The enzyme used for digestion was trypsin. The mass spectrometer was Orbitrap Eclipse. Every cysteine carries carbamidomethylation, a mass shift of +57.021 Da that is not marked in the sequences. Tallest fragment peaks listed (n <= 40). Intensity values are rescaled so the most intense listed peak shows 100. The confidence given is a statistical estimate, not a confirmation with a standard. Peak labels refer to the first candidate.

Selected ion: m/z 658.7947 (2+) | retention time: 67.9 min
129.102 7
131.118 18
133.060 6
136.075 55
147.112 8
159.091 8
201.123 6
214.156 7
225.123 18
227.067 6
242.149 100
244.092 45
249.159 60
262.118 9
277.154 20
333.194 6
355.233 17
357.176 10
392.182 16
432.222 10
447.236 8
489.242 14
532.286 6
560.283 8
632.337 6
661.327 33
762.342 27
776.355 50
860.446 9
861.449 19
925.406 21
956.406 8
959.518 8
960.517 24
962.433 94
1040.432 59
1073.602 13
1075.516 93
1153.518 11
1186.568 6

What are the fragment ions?
| m/z | ion |
|---|---|
| 147.112 | y1 |
| 333.194 | y2 |
| 447.236 | y3 |
| 762.342 | y6 |
| 925.406 | y7 |
| 1040.432 | y8 |
| 1153.518 | y9 |
| 277.154 | b2 |
| 392.182 | b3 |
| 129.102 | y1-H2O |
| 249.159 | a2 |
| 136.075 | immonium Y |
| 159.091 | immonium W |

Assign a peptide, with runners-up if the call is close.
{"YLDYGEENWK": "99%"}

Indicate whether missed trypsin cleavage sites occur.
No missed sites.

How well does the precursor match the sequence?
Error in ppm: +2.1 (calculated m/z 658.7933).

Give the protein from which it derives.
Leucine--tRNA ligase, cytoplasmic (LARS1, Q9P2J5), residues 531 to 540.

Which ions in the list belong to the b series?
b2 and b3.